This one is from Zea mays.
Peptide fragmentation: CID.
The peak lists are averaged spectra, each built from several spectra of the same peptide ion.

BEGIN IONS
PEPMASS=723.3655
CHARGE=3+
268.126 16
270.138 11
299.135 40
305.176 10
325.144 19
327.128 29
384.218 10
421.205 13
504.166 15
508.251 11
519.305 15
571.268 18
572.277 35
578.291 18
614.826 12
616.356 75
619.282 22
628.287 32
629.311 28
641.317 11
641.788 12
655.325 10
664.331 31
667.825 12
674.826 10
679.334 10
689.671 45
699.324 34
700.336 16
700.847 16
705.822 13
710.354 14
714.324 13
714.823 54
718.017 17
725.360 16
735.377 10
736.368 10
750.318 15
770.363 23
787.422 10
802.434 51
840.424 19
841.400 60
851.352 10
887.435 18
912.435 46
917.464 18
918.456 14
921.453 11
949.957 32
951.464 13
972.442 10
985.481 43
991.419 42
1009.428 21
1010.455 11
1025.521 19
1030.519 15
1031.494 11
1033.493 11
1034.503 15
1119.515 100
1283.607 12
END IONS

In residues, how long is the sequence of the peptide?
Residue count: 20.

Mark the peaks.
| m/z | ion |
|---|---|
| 841.40 | y8 |
| 912.44 | y9 |
| 689.67 | y19³⁺ |
| 985.48 | y18²⁺ |
| 572.28 | b10²⁺ |
| 699.32 | y6 |
| 628.29 | y5 |
| 949.96 | y17²⁺ |
| 664.33 | b12²⁺ |
| 770.36 | y7 |
| 619.28 | b6-H2O |
| 1025.52 | y10 |
| 571.27 | y4 |
| 887.44 | b8 |
| 700.34 | y6+i |
| 421.21 | y8²⁺ |
| 921.45 | y16²⁺ |
| 508.25 | b9²⁺ |
| 641.32 | y12²⁺ |
| 270.14 | b3 |
| 655.33 | b12-H2O²⁺ |
| 735.38 | b14²⁺ |
| 384.22 | int(QLAA) |

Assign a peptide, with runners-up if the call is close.
TPAGYFLHQQLAAAAGHMQR, probability 0.99